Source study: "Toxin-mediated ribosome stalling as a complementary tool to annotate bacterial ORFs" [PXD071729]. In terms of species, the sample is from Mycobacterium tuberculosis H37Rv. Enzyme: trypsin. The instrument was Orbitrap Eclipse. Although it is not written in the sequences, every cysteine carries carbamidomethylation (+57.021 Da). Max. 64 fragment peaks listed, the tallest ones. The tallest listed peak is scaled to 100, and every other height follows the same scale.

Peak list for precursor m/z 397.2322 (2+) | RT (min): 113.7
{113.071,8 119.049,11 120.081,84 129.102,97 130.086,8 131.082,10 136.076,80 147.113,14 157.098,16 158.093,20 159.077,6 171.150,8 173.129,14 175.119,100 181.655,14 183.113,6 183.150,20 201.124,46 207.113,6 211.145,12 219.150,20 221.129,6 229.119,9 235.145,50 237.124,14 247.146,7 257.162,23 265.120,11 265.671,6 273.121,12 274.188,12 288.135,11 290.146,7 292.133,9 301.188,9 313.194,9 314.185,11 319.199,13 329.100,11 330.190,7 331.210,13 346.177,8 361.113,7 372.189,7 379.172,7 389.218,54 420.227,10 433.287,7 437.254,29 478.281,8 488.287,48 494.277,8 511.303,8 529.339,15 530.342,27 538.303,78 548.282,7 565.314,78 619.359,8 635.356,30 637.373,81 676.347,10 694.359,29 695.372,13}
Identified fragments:
y1 175.119
y2 274.188
y3 437.254
y4 538.303
y5 637.373
b2 157.098
y1-NH3 158.093
y2-NH3 257.162
y3-NH3 420.227
y5-H2O 619.359
a2 129.102
imm(Y) 136.076
Putative peptide: GVVTYVR
Estimated confidence: 99%
Alternatives: none found
Mods: none
Molecular formula: C36H60N10O10
Calculated mass: 792.4494 Da
Error: +0.6 ppm
Matched intensity: 39%
Cleavages seen: 5 of 6
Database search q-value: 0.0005
Order taken from the database: G1-V2